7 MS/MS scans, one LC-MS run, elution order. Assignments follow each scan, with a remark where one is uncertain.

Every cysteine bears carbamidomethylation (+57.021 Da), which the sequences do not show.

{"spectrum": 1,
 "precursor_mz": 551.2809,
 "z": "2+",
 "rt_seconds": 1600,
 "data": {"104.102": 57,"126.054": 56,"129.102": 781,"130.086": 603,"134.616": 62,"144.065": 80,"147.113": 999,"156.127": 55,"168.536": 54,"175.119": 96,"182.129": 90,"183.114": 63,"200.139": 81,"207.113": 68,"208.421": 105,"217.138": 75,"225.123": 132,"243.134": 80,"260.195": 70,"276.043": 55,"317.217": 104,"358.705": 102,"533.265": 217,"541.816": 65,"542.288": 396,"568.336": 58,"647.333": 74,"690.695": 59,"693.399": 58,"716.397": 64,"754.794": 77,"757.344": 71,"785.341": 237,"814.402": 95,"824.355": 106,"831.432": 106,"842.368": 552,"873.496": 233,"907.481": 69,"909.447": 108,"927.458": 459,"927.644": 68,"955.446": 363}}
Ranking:
1. [+42.0106]-EVDRNEGLK	75%
2. none of these	25%
Observed mass: 1100.547 Da
Marked peaks:
147.113	y1
260.195	y2
317.217	y3
716.397	y6
358.705	y6^2+
831.432	y7
785.341	b6
842.368	b7
955.446	b8
129.102	y1-H2O
130.086	y1-NH3
542.288	y5-H2O
814.402	y7-NH3
824.355	b7-H2O
144.065	a1
243.134	a2
757.344	a6

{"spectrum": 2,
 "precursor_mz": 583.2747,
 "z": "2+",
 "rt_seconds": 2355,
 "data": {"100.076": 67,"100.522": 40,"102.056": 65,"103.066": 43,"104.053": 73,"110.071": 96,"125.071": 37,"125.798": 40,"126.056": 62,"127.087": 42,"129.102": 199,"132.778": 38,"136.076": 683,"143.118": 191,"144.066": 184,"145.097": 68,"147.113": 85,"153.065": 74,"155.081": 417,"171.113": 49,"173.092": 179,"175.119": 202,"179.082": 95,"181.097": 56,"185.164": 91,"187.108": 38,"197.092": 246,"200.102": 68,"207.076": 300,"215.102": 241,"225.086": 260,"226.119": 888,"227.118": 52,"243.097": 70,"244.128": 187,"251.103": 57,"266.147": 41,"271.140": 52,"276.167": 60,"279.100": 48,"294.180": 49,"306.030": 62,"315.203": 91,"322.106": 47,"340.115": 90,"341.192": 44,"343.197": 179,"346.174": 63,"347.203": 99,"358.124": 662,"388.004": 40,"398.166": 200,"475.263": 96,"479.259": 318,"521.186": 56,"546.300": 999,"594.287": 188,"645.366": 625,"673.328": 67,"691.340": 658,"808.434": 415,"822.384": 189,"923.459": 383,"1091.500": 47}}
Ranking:
1. [+42.0106]-EADYVAQATR	75%
2. none of these	25%
Observed mass: 1164.535 Da
Marked peaks:
175.119	y1
276.167	y2
347.203	y3
475.263	y4
546.300	y5
645.366	y6
808.434	y7
923.459	y8
243.097	b2
358.124	b3
521.186	b4
225.086	b2-H2O
340.115	b3-H2O
144.066	a1
215.102	a2
143.118	int VA-CO
145.097	int AT-CO
155.081	int AT-H2O
171.113	int VA
173.092	int AT
200.102	int AQ
251.103	int DY-CO
271.140	int AQA
279.100	int DY
102.056	imm. E
136.076	imm. Y

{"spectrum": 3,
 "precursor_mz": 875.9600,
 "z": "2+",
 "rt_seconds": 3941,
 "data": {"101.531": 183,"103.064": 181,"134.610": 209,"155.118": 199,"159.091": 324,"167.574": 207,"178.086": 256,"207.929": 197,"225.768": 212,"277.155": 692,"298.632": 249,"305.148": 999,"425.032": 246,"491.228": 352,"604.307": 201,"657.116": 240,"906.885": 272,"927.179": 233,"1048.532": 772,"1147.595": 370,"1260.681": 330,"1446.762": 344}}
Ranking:
1. [+42.0106]-YVWLVYEQDRPLK	40%
2. none of these	60%
Observed mass: 1749.905 Da
Marked peaks:
1048.532	y8
1147.595	y9
1260.681	y10
1446.762	y11
305.148	b2
491.228	b3
604.307	b4
178.086	a1
277.155	a2
159.091	imm. W

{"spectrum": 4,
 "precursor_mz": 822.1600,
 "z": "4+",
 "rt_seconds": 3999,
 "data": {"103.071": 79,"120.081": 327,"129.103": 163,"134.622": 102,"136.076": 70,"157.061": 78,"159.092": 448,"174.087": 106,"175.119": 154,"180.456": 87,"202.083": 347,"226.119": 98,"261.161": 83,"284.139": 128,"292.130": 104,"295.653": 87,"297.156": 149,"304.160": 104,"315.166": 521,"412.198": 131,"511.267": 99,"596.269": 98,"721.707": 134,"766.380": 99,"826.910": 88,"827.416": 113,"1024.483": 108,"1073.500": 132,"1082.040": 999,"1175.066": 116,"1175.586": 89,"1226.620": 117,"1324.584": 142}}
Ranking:
1. NSLFGSVETWPWQVLSKGDKEEVAYEER selected as M+2	90%
Cleavages seen: 9 of 27
Species: Homo sapiens
Observed mass: 3284.611 Da (M+2 peak)
Marked peaks:
175.119	y1
304.160	y2
596.269	y4
766.380	y6
826.910	y14^2+
1082.040	y18^2+
1175.066	y19^2+
202.083	b2
315.166	b3
297.156	b3-H2O
174.087	a2
261.161	int LF
284.139	int WP
292.130	int FGS
412.198	int PWQ
511.267	int PWQV
120.081	imm. F
136.076	imm. Y
159.092	imm. W
827.416	y14^2+ isotope

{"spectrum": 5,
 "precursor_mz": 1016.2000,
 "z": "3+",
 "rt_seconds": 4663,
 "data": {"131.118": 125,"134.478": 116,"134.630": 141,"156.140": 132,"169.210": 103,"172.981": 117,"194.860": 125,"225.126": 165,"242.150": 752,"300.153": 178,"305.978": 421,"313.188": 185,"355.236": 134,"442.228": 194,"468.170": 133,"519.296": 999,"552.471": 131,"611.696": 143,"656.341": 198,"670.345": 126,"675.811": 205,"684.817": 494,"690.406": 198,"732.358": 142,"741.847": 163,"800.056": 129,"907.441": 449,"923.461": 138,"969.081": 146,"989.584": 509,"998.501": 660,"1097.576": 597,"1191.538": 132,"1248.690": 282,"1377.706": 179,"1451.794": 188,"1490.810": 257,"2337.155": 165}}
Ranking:
1. M[+15.9949]RQSGAFLSTSEGLILQLVGDAVHPQFK selected as M+1	90%
Cleavages seen: 7 of 27
Species: Homo sapiens
Observed mass: 3045.578 Da (M+1 peak)
Marked peaks:
519.296	y4
656.341	y5
998.501	y9
1097.576	y10
1451.794	y13
907.441	b8
684.817	b13^2+
923.461	y8-H2O
675.811	b13-H2O^2+
732.358	b14-H2O^2+
242.150	int LQ
300.153	int EGL

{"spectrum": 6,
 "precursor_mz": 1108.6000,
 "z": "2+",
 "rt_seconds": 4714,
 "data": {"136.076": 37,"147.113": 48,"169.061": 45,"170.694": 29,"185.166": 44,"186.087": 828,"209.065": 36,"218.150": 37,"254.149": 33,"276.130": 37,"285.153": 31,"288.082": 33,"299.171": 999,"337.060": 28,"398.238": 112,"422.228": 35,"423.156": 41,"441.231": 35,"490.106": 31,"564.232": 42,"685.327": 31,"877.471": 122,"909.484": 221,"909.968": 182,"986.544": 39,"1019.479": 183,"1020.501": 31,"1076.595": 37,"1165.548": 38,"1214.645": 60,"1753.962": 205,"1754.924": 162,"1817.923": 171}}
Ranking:
1. GQLVPLETVLDM[+15.9949]LRDAMVAK selected as M+1	55%
2. GQLVPLETVLDMLRDAM[+15.9949]VAK selected as M+1	30%
3. none of these	15%
The doubt is over which residue is modified.
Species: Homo sapiens
Observed mass: 2215.185 Da (M+1 peak)
Marked peaks (first sequence):
147.113	y1
218.150	y2
1165.548	y10
1817.923	y16
909.484	y16^2+
186.087	b2
299.171	b3
398.238	b4
986.544	y9-CH4SO
169.061	b2-NH3
441.231	int PLET

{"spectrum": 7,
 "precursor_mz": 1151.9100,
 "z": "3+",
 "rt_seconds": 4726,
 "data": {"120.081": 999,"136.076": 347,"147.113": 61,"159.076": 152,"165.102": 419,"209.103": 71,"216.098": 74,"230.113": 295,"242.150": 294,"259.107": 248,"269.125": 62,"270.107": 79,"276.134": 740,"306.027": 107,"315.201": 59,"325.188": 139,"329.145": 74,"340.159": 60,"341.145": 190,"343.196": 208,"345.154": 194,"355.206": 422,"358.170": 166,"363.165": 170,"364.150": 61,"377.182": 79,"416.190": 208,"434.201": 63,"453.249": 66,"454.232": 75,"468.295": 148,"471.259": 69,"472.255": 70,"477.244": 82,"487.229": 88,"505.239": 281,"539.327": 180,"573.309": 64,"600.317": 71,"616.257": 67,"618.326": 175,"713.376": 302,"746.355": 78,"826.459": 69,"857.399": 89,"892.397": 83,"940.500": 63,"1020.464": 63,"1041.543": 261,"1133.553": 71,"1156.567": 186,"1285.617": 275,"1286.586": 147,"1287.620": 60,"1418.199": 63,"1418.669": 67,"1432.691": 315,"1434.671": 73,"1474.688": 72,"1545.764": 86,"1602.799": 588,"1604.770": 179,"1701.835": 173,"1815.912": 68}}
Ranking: unassigned
Observed mass: 3452.708 Da

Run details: Organism: Homo sapiens. The digest was prepared with trypsin. Instrument for these spectra: Q Exactive HF.